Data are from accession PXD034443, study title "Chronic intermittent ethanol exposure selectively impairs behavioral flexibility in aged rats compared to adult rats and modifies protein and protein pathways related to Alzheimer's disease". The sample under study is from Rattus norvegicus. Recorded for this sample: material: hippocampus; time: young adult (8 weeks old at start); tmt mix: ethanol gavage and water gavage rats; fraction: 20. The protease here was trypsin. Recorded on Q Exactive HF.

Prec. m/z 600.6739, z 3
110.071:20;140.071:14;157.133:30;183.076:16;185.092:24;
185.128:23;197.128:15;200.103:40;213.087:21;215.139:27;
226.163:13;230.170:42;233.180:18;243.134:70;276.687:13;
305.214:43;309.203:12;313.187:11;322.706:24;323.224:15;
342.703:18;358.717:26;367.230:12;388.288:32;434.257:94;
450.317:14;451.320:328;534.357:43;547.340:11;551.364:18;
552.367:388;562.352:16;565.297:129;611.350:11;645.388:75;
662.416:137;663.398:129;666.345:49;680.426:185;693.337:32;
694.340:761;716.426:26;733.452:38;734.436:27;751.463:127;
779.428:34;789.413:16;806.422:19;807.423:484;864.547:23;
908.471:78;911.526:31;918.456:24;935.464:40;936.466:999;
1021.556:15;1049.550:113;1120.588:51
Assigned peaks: 157.133 int(LA-CO) | 185.128 int(LA) | 200.103 int(AQ) | 215.139 int(EL-CO) | 226.163 y1^2+ | 243.134 int(EL) | 276.687 y2^2+ | 305.214 cleaved tag | 313.187 int(LAQ) | 367.230 y4-H2O^2+ | 434.257 b1 | 451.320 y1 | 534.357 y2-H2O | 552.367 y2 | 565.297 b2 | 662.416 y3-H2O | 663.398 y3-NH3 | 666.345 a3 | 680.426 y3 | 694.340 b3 | 733.452 y4-H2O | 734.436 y4-NH3 | 751.463 y4 | 779.428 a4 | 789.413 b4-H2O | 807.423 b4 | 864.547 y5 | 908.471 a5 | 918.456 b5-H2O | 936.466 b5 | 1021.556 a6 | 1049.550 b6 | 1120.588 b7
Assignment: [TMTpro]-EMELELAQTK[TMTpro] (0.99)
Elemental formula: C66[13C]14H136N14[15N]4O25S
Error: +0.2 ppm
Matched intensity: 89%
Bond coverage: 9 of 9
Precursor neutral mass: 1799.000 Da